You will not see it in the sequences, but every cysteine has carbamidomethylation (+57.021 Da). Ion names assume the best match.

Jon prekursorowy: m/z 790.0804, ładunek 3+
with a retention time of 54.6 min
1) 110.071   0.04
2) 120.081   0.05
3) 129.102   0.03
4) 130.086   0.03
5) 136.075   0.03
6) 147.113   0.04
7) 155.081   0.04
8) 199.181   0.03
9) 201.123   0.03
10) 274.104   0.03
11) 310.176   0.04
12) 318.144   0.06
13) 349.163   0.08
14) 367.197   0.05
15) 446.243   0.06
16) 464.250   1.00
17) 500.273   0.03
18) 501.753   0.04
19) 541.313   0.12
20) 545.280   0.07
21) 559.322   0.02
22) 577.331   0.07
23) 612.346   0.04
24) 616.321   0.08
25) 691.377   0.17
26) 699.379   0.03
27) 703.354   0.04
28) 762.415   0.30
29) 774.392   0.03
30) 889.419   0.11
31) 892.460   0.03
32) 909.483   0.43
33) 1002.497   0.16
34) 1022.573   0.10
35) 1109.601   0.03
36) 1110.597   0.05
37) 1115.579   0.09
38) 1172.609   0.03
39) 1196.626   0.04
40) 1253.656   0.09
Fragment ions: [(147.113, "y1"), (310.176, "y2"), (367.197, "y3"), (464.250, "y4"), (577.331, "y5"), (691.377, "y6"), (762.415, "y7"), (909.483, "y8"), (1022.573, "y9"), (1109.601, "y10"), (1196.626, "y11"), (1253.656, "y12"), (349.163, "b3"), (545.280, "b5"), (616.321, "b6"), (703.354, "b7"), (774.392, "b8"), (889.419, "b9"), (1002.497, "b10"), (501.753, "b10 2+"), (1115.579, "b11"), (1172.609, "b12"), (129.102, "y1-H2O"), (130.086, "y1-NH3"), (446.243, "y4-H2O"), (892.460, "y8-NH3"), (155.081, "int PG"), (201.123, "int SL"), (274.104, "int SAD"), (318.144, "int PGY"), (110.071, "Imm-H"), (120.081, "Imm-F"), (136.075, "Imm-Y")]
Rank 1: PNHPVASADLLGSSLFANIPGYK - 99%
Molecular formula: C108H166N28O32
Precursor mass error: -1.2 ppm
Explained intensity: 92%
Cleavages seen: 19 of 22
Protein: Ubiquitin-like modifier-activating enzyme ATG7 (ATG7, O95352)
Residues: 525-547
Precursor neutral mass: 2367.219 Da

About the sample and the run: Organism of origin: Homo sapiens. How were the ions fragmented? By HCD.